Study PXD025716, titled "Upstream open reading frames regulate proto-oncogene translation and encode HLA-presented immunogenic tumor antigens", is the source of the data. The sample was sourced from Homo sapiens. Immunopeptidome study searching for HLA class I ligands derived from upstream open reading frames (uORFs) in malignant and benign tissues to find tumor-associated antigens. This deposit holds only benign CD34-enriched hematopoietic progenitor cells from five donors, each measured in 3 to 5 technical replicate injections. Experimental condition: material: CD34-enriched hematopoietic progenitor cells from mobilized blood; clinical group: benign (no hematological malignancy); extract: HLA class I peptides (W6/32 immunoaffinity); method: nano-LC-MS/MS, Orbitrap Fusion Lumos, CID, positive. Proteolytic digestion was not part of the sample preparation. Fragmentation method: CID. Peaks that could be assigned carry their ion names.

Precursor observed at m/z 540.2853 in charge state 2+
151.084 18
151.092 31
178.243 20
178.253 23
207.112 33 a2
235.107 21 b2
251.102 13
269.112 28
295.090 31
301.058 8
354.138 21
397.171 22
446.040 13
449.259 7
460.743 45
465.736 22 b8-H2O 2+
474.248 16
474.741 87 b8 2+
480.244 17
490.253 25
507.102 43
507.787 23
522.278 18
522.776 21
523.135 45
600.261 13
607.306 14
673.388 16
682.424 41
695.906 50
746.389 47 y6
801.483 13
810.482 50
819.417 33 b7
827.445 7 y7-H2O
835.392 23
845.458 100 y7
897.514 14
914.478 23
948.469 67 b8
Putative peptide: AYVDKLEEL (0.99)
PTMs: none | Molecular formula: C49H78N10O17 | Calculated monoisotopic mass: 1078.5546 Da | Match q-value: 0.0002 | Protein's organism: Homo sapiens | Order taken from the database: A1-Y2, D4-E7
Probable second peptide in the scan: GEIRLLQSY, charge 2, m/z 539.80; its peaks: y2 at 269.112, y3 at 397.171, b6 at 682.424, b7 at 810.482, b8 at 897.514